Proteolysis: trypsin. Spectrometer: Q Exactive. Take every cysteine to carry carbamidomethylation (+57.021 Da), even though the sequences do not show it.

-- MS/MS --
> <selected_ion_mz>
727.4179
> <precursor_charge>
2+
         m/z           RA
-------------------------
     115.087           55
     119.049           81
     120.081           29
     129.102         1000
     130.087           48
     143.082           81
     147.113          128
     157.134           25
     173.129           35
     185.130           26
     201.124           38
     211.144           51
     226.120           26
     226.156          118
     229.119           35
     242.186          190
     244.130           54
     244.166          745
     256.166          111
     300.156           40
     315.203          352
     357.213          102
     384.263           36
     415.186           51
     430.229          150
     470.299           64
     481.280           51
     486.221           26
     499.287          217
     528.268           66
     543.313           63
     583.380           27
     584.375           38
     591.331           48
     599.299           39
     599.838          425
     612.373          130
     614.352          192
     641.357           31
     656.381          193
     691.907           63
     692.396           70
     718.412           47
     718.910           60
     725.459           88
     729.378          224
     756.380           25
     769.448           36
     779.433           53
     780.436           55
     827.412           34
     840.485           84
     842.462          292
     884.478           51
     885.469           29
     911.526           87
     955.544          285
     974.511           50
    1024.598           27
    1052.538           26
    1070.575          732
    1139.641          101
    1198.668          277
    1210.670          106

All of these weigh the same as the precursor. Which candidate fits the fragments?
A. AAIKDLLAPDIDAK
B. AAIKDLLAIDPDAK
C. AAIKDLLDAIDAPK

Answer: C, AAIKDLLDAIDAPK. b and y ions matched to peaks: 15 for A, 17 for B and 25 for C.

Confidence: 0.99
Fragment matches:
115.087 → a2
129.102 → y1-H2O
130.087 → y1-NH3
143.082 → b2
147.113 → y1
157.134 → internal AI-CO
185.130 → internal AI
201.124 → internal DL-CO
226.156 → y2-H2O
229.119 → internal DL
242.186 → internal IK
244.130 → internal KD
244.166 → y2
256.166 → b3
300.156 → internal LDA
315.203 → y3
357.213 → internal IKD
384.263 → b4
415.186 → internal DAID
430.229 → y4
470.299 → internal IKDL
481.280 → b5-H2O
499.287 → b5
543.313 → y5
584.375 → a6
591.331 → y11-NH3++
599.838 → y11++
612.373 → b6
614.352 → y6
656.381 → y12++
691.907 → y13++
718.412 → precursor-H2O++
718.910 → precursor-NH3++
725.459 → b7
729.378 → y7
840.485 → b8
842.462 → y8
911.526 → b9
955.544 → y9
1024.598 → b10
1070.575 → y10
1139.641 → b11
1198.668 → y11
1210.670 → b12